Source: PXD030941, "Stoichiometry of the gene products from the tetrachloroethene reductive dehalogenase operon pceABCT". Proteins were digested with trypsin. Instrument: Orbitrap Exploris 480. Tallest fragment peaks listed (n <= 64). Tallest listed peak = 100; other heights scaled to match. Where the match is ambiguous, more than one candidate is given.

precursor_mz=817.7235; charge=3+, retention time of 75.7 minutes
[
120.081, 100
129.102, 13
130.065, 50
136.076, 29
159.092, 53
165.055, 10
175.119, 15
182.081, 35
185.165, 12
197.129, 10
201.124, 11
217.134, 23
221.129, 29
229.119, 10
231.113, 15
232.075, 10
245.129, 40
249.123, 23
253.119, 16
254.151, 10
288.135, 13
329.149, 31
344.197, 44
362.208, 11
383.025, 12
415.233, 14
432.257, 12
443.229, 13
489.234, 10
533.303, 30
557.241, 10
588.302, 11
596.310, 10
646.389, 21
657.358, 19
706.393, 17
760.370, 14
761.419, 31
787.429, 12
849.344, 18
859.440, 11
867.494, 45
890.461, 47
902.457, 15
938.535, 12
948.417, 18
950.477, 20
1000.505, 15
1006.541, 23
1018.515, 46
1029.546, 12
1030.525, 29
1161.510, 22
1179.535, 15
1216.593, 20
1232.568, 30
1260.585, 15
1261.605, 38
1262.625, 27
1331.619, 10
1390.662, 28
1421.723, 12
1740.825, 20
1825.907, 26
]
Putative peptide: AC[+57.0215]EPVYEVIEGWQEDITGVTR (99%)
Modified residues: carbamidomethylation on C2 | Calculated monoisotopic mass: 2450.1424 Da | Precursor mass error: +2.6 ppm | Matched intensity: 32% | Bonds covered: 13 of 20 | Observed mass: 2450.149 Da | Order taken from the database: A1-C2, E3-V5, Y6-E7, G11-W12, G18-T20
Assigned peaks: 136.08 is imm(Y) | 159.09 is imm(W) | 175.12 is y1 | 232.08 is b2 | 415.23 is y4-NH3 | 432.26 is y4 | 489.23 is EPVY internal | 533.30 is y5 | 557.24 is b5 | 588.30 is PVYEV internal | 646.39 is y6 | 761.42 is y7 | 849.34 is b7 | 890.46 is y8 | 948.42 is b8 | 1000.51 is y9-H2O | 1018.52 is y9 | 1261.61 is y11 | 1390.66 is y12